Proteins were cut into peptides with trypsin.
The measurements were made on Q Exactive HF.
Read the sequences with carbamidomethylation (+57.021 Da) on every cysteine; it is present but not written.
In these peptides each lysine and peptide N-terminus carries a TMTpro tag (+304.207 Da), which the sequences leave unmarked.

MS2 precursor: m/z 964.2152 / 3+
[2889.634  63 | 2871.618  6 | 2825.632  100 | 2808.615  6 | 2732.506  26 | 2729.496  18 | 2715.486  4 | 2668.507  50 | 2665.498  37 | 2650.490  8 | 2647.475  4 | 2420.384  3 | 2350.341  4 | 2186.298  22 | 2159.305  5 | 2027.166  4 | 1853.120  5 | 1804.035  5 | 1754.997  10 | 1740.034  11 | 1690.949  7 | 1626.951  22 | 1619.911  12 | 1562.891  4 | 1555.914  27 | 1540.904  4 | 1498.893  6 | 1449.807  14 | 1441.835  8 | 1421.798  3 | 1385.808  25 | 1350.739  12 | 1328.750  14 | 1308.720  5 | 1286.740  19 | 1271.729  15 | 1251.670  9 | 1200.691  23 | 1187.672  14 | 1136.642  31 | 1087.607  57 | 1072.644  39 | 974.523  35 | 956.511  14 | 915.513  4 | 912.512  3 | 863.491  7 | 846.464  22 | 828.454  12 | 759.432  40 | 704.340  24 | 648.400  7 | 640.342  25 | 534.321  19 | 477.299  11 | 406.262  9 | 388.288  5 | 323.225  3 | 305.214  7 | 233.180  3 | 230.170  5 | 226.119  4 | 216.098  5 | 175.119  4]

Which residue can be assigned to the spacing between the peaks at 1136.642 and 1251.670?
Measured gap 115.028 versus residue mass 115.027: a match to aspartate (D).

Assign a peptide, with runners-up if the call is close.
TAGPQSQLLAGIVVDKPPSTM[Oxidation]R - very strong

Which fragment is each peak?
b8 at 1087.607; b5 at 759.432; y7-CH4SO at 1072.644; b7 at 974.523; y7 at 1136.642; y12-CH4SO at 1555.914; y6-CH4SO at 640.342; y10-CH4SO at 1385.808; y6 at 704.340; b9 at 1200.691; b6 at 846.464; y13-CH4SO at 1626.951; b3 at 534.321; y9-CH4SO at 1286.740; b10 at 1271.729; y10 at 1449.807; b7-H2O at 956.511; b11 at 1328.750; y8-CH4SO at 1187.672; b6-H2O at 828.454; y12 at 1619.911; y9 at 1350.739; y14-CH4SO at 1740.034; b2 at 477.299; b15 at 1754.997; b1 at 406.262; y8 at 1251.670; b12 at 1441.835; y13 at 1690.949; intact tag at 305.214; y11-CH4SO at 1498.893; y14 at 1804.035; y15-CH4SO at 1853.120; int(QS) at 216.098; y11 at 1562.891; b13 at 1540.904; y1 at 175.119; y20-CH4SO at 2350.341; y16-H2O at 2027.166; int(PQ) at 226.119

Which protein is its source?
Gamma-adducin (Add3, Q62847), residues 518 to 539.

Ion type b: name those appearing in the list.
b1, b2, b3, b5, b6, b7, b8, b9, b10, b11, b12, b13 and b15.

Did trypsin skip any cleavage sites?
Missed cleavages: none.